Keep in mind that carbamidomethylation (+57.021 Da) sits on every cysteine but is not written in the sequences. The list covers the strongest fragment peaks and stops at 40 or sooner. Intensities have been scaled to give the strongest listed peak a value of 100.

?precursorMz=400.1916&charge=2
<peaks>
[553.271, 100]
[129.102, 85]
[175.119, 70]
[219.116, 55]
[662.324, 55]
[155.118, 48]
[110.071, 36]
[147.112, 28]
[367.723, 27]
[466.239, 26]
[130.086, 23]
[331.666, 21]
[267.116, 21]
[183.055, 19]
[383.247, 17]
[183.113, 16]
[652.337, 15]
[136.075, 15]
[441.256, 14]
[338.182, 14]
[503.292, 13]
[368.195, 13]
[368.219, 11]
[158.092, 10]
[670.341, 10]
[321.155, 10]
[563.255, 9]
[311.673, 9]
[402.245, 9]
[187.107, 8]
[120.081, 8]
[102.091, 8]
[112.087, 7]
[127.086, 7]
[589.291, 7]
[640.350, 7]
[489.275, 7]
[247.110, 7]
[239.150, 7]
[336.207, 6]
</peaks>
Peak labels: y1 +R at 175.119; y2 +Y at 338.182; y4 +GA at 466.239; y5 +S at 553.271; y6 +V at 652.337; b2 +M(ox)V at 247.110; y1-NH3 at 158.092; y2-NH3 at 321.155; b2-CH4SO at 183.113; a2 at 219.116; imm R-NH3 at 112.087; imm Y at 136.075
First choice: M(ox)VSGAYR
How sure: confident
Mods: oxidation on M1
Formula: C33H54N10O11S
Explained intensity: 39%
Bond coverage: 5 of 6
From protein: Methylmalonyl-CoA mutase, mitochondrial (MMUT, P22033)
Protein positions: 582-588
Protein's organism: Homo sapiens
Observed mass: 798.369 Da

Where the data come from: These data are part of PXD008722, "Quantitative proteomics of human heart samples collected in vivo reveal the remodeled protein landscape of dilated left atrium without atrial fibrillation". The sample analysed here came from Homo sapiens. Sample conditions: material: right atrium biopsy; clinical group: mitral valve regurgitation; fraction: 12. Peptides were produced with trypsin as the protease. MS instrument: Q Exactive | fragmentation: HCD.